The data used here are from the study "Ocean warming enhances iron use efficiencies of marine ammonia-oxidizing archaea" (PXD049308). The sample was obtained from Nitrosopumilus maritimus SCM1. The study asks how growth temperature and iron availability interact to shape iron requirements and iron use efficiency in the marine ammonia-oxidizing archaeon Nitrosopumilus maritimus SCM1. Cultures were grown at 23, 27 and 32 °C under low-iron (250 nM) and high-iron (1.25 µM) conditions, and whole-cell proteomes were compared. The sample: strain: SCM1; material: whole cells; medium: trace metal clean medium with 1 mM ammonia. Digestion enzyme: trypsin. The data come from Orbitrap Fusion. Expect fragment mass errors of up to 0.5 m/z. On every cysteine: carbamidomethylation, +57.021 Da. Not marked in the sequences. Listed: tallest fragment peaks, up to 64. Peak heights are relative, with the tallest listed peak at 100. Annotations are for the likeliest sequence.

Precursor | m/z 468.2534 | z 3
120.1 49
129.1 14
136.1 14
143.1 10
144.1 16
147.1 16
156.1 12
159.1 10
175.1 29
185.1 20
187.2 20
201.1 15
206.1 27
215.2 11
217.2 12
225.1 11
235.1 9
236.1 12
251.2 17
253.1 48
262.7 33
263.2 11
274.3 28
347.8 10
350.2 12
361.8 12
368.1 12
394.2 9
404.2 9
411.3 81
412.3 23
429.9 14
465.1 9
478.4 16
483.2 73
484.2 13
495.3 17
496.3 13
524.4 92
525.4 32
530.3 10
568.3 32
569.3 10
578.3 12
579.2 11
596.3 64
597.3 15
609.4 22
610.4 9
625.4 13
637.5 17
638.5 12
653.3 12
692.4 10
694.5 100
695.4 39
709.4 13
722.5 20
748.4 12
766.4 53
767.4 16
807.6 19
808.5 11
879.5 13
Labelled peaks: 175.1 [y1 +R], 274.3 [y2 +V], 411.3 [y3 +H], 524.4 [y4 +L], 262.7 [y4^2], 637.5 [y5 +I], 694.5 [y6 +G], 347.8 [y6^2], 807.6 [y7 +L], 253.1 [b2 +DH], 368.1 [b3 +D], 483.2 [b4 +D], 596.3 [b5 +I], 709.4 [b6 +L], 766.4 [b7 +G], 879.5 [b8 +I], 394.2 [y3-NH3], 235.1 [b2-H2O], 350.2 [b3-H2O], 578.3 [b5-H2O], 225.1 [a2], 568.3 [a5], 412.3 [y3 13C], 484.2 [b4 13C], 525.4 [y4 13C], 597.3 [b5 13C], 695.4 [y6 13C], 767.4 [b7 13C], 808.5 [y7 13C]
ID: DHDDILGILHVR 0.99
Chemical formula: C61H99N19O19 | Intensity explained: 64% | From protein: CBS domain containing protein (Nmar_1007, A9A3H1) | Protein's organism: Nitrosopumilus maritimus | Neutral mass: 1401.738 Da | Order taken from the database: D1-H2